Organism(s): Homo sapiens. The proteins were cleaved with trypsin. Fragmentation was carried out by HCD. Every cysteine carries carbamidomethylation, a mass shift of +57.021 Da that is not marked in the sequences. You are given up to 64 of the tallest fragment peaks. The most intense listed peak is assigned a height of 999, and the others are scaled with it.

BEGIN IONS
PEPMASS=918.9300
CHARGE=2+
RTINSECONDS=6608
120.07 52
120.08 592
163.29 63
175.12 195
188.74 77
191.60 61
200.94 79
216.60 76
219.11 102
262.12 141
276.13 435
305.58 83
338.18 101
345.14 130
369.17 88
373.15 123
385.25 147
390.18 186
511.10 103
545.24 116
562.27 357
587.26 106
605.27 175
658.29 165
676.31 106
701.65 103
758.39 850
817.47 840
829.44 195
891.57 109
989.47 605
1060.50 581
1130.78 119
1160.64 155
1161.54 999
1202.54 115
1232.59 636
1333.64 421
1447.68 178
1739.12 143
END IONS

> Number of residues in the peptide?
It has 16 residues.

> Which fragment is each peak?
175.12 -> y1; 338.18 -> y2; 562.27 -> y4; 758.39 -> y6; 829.44 -> y7; 989.47 -> y8; 1060.50 -> y9; 1161.54 -> y10; 1232.59 -> y11; 1333.64 -> y12; 1447.68 -> y13; 262.12 -> b2; 390.18 -> b3; 605.27 -> b5; 676.31 -> b6; 545.24 -> y4-NH3; 373.15 -> b3-NH3; 587.26 -> b5-H2O; 658.29 -> b6-H2O; 276.13 -> FQ internal; 120.08 -> imm. F

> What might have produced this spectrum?
[+43.0058]-AFQNTATACAPVSHYR
ID confidence: 99%

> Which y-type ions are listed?
y1, y2, y4, y6, y7, y8, y9, y10, y11, y12 and y13.

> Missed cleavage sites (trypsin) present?
None.

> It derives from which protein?
Phosphorylated adapter RNA export protein (PHAX, Q9H814), residues 43 to 58.

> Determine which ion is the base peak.
The signal at m/z 1161.54 corresponds to y10, namely the last 10 residues (TACAPVSHYR), charge 1+.